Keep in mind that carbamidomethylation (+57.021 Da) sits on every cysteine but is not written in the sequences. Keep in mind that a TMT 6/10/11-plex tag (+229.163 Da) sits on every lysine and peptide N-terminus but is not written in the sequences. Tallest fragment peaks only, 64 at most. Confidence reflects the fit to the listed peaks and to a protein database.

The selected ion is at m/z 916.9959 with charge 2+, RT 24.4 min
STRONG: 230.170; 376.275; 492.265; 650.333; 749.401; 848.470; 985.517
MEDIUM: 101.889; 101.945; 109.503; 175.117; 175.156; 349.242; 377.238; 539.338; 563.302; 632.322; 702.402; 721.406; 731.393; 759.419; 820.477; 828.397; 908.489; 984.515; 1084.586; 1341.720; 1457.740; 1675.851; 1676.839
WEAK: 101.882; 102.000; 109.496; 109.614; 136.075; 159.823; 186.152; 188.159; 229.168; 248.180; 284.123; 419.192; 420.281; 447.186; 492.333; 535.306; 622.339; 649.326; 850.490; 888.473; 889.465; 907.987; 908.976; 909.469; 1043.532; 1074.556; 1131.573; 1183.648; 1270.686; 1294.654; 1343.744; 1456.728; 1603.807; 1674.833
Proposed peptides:
1) FDASVVPEGYYK: confident, 99%
Calculated monoisotopic mass: 1831.9762 Da | Bond coverage: 11 of 11 | Residues whose order the peaks leave open: none
Marked peaks:
376.275	y1
539.338	y2
702.402	y3
759.419	y4
888.473	y5
985.517	y6
1084.586	y7
1183.648	y8
1270.686	y9
1341.720	y10
377.238	b1
492.265	b2
563.302	b3
650.333	b4
749.401	b5
848.470	b6
1074.556	b8
1294.654	b10
632.322	b4-18
731.393	b5-18
349.242	a1
535.306	a3
622.339	a4
721.406	a5
820.477	a6
907.987	precursor-18^2+
908.489	precursor-17^2+
284.123	internal PEG
447.186	internal PEGY
136.075	immonium Y
230.170	cleaved tag

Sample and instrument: Source organism: Qipengyuania flava. Conditions of this sample: strain: 21-3; genome: CP032228; material: cells; genotype: wild type; medium: 2216E marine broth in artificial seawater. Enzyme used for proteolysis: trypsin. Instrument: Q Exactive Plus, HCD.